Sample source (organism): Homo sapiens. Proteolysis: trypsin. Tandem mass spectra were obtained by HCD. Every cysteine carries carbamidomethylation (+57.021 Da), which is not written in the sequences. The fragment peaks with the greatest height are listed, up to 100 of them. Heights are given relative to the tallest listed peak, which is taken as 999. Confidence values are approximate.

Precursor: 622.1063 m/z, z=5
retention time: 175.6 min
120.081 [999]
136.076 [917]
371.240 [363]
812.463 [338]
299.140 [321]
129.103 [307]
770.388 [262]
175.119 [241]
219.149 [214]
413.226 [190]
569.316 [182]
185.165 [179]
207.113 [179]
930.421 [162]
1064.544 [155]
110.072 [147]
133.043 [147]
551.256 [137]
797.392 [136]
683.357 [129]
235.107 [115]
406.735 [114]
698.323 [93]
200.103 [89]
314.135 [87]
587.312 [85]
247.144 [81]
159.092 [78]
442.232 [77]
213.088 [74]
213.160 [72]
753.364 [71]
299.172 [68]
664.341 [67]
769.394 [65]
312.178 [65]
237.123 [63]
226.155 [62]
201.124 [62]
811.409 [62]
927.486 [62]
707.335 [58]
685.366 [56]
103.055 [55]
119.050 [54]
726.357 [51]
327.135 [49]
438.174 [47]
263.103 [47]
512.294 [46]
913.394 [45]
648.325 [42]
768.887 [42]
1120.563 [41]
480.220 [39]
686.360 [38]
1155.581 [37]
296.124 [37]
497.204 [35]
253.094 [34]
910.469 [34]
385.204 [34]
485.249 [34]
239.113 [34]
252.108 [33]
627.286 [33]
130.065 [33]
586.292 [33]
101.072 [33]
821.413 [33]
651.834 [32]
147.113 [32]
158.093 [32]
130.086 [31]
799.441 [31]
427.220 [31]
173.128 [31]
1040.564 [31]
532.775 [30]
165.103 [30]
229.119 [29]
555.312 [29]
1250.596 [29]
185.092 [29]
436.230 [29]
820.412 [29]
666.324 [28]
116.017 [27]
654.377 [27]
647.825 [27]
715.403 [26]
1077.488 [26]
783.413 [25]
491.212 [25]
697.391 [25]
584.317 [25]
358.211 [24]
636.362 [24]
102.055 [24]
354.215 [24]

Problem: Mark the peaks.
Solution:
175.12	y1 +R
312.18	y2 +H
413.23	y3 +T
512.29	y4 +V
569.32	y5 +G
683.36	y6 +N
770.39	y7 +S
930.42	y8 +C
1077.49	y9 +F
247.14	b2 +VF
726.36	b6
797.39	b7 +A
158.09	y1-NH3
753.36	y7-NH3
913.39	y8-NH3
219.15	a2
769.39	a7
173.13	int. VT-CO
185.09	int. PD-CO
201.12	int. VT
207.11	int. SF-CO
213.09	int. PD
229.12	int. LD
235.11	int. SF
239.11	int. TH
252.11	int. HN
253.09	int. DH
296.12	int. PDT-H2O
299.17	int. NAL
314.14	int. PDT
427.22	int. LPDT
436.23	int. HNAL
438.17	int. DHNA
480.22	int. LDHN
555.31	int. PDTLK
654.38	int. PDTLKV
110.07	imm H
120.08	imm F
133.04	imm C(cam)
136.08	imm Y

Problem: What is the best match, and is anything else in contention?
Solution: VFLDHNALPDTLKVTYDSFCSNGVTHR
Conf.: 99%
Runners-up: nothing close